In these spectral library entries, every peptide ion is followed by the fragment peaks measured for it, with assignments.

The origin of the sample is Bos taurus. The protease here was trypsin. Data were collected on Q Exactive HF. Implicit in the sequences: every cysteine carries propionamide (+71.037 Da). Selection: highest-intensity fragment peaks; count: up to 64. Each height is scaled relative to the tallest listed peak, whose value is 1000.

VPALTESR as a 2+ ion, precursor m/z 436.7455
70.066,988 [immonium P]
72.045,38
72.081,654 [immonium V]
74.060,117 [immonium T]
84.045,89 [immonium E-H2O]
84.081,222
86.097,1000 [immonium L/I]
87.055,101
98.984,41
101.071,97
102.055,167 [immonium E]
110.071,112
112.087,32 [immonium R-NH3]
120.081,82
129.066,34
129.102,311
130.050,36
130.085,108
136.075,82
141.102,92 [internal-PA-CO]
145.097,90
147.113,216
153.102,36
157.133,69 [internal-AL-CO]
169.096,169 [internal-PA]
169.133,125 [a2]
173.091,95
173.127,59
175.119,255 [y1]
183.113,32
185.127,43 [internal-AL]
185.165,141
197.128,111 [b2]
204.134,41
209.092,54
212.955,58
212.977,60
213.159,49
226.118,36
228.132,34
239.113,131
244.166,70
246.180,35
262.149,78 [y2]
277.751,33
279.135,311
282.181,49 [internal-PAL]
351.204,48
353.156,65
365.198,34
387.155,38
387.211,659 [y7++]
391.194,38 [y3]
402.192,35
418.206,36
419.199,57
446.259,78
466.240,58
492.239,107 [y4]
517.274,54
595.280,86
605.325,159 [y5]
676.362,200 [y6]
773.415,69 [y7]
Probability: 99%

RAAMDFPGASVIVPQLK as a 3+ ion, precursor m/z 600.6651
129.102,135 [y1-H2O]
136.076,100
147.113,116 [y1]
155.082,108 [internal-PG]
159.113,109 [internal-SV-CO]
169.097,53 [internal-SV-H2O]
171.111,45
173.128,66
175.118,70
185.128,49
185.165,95 [internal-VI-CO]
187.108,87 [internal-SV]
197.128,38 [internal-VP]
201.085,60
201.123,102
213.159,53 [internal-VI]
215.138,38
226.118,311 [internal-PQ]
228.133,41
240.134,79 [internal-ASV-H2O]
242.186,37 [y2-H2O]
244.164,44
246.155,38
249.100,44
258.145,97 [internal-ASV]
260.197,84 [y2]
275.164,42
295.140,189
303.547,54
303.582,68
313.148,44 [internal-PGAS]
325.184,44 [internal-VPQ]
339.203,107 [internal-PQL]
395.188,46 [b7++]
423.699,103 [b8++]
424.194,38
449.501,39
485.308,1000 [y4]
493.726,101 [b10-H2O++]
502.732,67 [b10++]
517.299,72
545.248,512 [b5]
584.377,268 [y5]
591.826,46
645.350,67
664.324,56 [a6]
692.317,769 [b6]
697.459,435 [y6]
758.439,89
773.452,99
787.483,46
790.453,54
796.527,80 [y7]
829.473,152
846.390,275 [b8]
870.500,41
883.555,122 [y8]
889.432,51 [a9]
917.436,85 [b9]
986.445,340 [b10-H2O]
1004.464,123 [b10]
1011.612,65 [y10]
1086.606,71
1103.530,87 [b11]
Probability: 99%

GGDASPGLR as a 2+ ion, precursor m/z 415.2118
60.045,54 [immonium S]
60.056,57
70.066,137 [immonium P]
72.081,140
74.060,45
84.045,58
84.081,139
86.097,294 [immonium L/I]
87.056,145 [a2]
88.040,100 [immonium D]
101.071,46
102.055,39
110.071,142
115.050,352 [b2]
115.087,46
129.102,154
130.086,42
136.075,57
139.050,30
141.065,29 [internal-AS-H2O]
147.113,67
158.092,127 [y1-NH3]
159.076,158 [internal-AS]
173.055,45 [internal-GD]
173.128,33
175.119,192 [y1]
185.056,31
185.165,137
187.071,94 [internal-DA]
212.972,37
213.159,36
221.642,157 [y4++]
230.077,548 [b3]
244.091,39 [internal-GDA]
244.165,26
255.109,32
256.092,61
256.152,52 [y5-H2O++]
265.157,49 [y5++]
271.103,30
272.087,39
273.119,121 [a4]
274.187,77
282.072,29
291.670,27 [y6-H2O++]
299.098,57
301.114,68 [b4]
301.186,56
317.108,47
324.128,26
342.138,26
343.123,52
345.224,72 [y3]
352.125,26
370.135,53 [b5-H2O]
388.146,55 [b5]
406.202,44 [p-H2O++]
425.250,72 [y4-NH3]
442.276,1000 [y4]
489.266,26
529.308,573 [y5]
600.344,200 [y6]
617.322,53
715.368,49 [y7]
Probability: 99%

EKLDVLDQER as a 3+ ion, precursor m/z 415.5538
86.097,1000 [immonium L/I]
88.040,80 [immonium D]
101.071,58 [immonium Q]
102.055,38 [a1]
108.699,26
110.072,71
114.291,29
117.103,38
120.081,89
123.117,39
129.102,148
130.148,30
133.061,42
134.929,27
136.075,33
147.113,107
158.093,48 [y1-NH3]
173.129,29
175.119,153 [y1]
183.112,34
183.150,96
185.164,34
187.144,261
197.129,30
201.123,42 [internal-LD-CO]
202.108,64
204.136,35
212.967,76
215.139,88
216.123,123
229.119,45 [internal-LD]
240.134,90 [b2-H2O]
255.145,32
258.144,71 [b2]
267.910,26
287.136,31 [y2-NH3]
288.203,36
303.563,41
304.161,58 [y2]
344.973,41
353.221,37 [b3-H2O]
357.214,48 [internal-KLD]
402.837,35
403.219,70
432.219,254 [y3]
468.244,105 [b4-H2O]
486.253,34 [b4]
502.302,31
509.269,93
529.237,44 [y4-H2O]
530.217,52 [y4-NH3]
547.246,507 [y4]
565.814,59
566.311,78
567.312,127 [b5-H2O]
585.326,98 [b5]
601.355,35
617.307,143
619.315,50
637.124,31
660.330,60 [y5]
713.382,36
730.418,34
Probability: 99%

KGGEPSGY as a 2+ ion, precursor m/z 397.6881
60.045,118 [immonium S]
60.056,122
70.066,442 [immonium P]
72.081,284
74.061,80
75.056,99
84.045,101 [immonium E-H2O]
84.081,463 [immonium K-NH3]
86.097,301
89.071,56
100.076,65
101.071,75
102.055,96 [immonium E]
110.072,95
112.087,142
115.087,90
123.045,107
128.082,53
129.102,279
130.086,114
136.076,106 [immonium Y]
142.523,43
143.118,178
144.065,44
147.113,160
150.055,59
152.070,607
158.093,97
164.461,48
169.096,90 [b2-NH3]
171.113,107
175.119,164
180.065,84
181.050,220
182.081,114 [y1]
186.124,73 [b2]
195.113,55
198.076,1000
207.114,109
209.092,244
212.975,125
226.117,90 [b3-NH3]
235.124,96 [b5++]
237.086,80
239.103,107 [y2]
244.092,49
255.097,585
268.126,48
298.184,94
309.157,53
362.539,53
366.650,57
369.262,59
372.186,239 [b4]
380.230,53
412.184,82
423.190,66 [y4]
429.211,58
435.265,47
469.237,71 [b5]
522.266,91
540.278,331
597.300,250
598.290,62
Probability: 98%